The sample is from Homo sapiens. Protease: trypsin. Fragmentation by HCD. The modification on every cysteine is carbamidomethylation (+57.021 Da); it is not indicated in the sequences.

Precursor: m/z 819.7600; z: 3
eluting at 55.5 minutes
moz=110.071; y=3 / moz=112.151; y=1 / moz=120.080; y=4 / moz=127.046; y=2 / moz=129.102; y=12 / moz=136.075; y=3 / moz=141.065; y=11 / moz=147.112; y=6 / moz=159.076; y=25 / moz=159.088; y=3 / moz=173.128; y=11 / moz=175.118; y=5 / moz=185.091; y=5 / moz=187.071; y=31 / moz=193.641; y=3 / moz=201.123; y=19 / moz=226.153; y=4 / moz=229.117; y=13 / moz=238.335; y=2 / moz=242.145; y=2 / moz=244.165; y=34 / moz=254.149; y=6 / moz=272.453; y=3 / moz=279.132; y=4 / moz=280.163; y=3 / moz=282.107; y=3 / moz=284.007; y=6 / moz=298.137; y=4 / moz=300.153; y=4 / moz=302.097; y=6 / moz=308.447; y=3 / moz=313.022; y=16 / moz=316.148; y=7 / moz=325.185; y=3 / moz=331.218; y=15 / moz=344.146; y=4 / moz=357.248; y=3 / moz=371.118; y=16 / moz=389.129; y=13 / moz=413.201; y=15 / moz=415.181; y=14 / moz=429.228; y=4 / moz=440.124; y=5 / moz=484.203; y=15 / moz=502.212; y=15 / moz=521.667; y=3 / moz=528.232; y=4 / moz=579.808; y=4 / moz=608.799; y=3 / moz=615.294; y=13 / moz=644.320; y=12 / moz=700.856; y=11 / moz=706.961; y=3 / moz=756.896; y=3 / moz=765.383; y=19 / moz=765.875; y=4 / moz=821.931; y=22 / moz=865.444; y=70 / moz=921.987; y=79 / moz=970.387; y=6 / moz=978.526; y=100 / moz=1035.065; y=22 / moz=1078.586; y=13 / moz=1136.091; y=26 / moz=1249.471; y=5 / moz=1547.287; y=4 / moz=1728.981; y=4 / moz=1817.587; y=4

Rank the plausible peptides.
DADSLLLSLELASGSGQGLSPDRR
Confidence: 0.99
Competing matches: none in contention

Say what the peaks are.
159.076 is a2, 173.128 is SL-CO internal, 175.118 is y1, 185.091 is SP internal, 187.071 is b2, 201.123 is SL internal, 298.137 is DSL-H2O internal, 302.097 is b3, 316.148 is DSL internal, 331.218 is y2, 371.118 is b4-H2O, 389.129 is b4, 413.201 is LSPD internal, 484.203 is b5-H2O, 502.212 is b5, 608.799 is y12++, 615.294 is b6, 644.320 is y13++, 700.856 is y14++, 765.383 is y15++, 821.931 is y16++, 865.444 is y17++, 921.987 is y18++, 978.526 is y19++, 1035.065 is y20++, 1078.586 is y21++, 1136.091 is y22++

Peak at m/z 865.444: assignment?
m/z 865.444 is assigned as y17++, that is, the last 17 residues (SLELASGSGQGLSPDRR), charge 2+.

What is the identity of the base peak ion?
That peak, m/z 978.526, is y19++: the last 19 residues (LLSLELASGSGQGLSPDRR), charge 2+.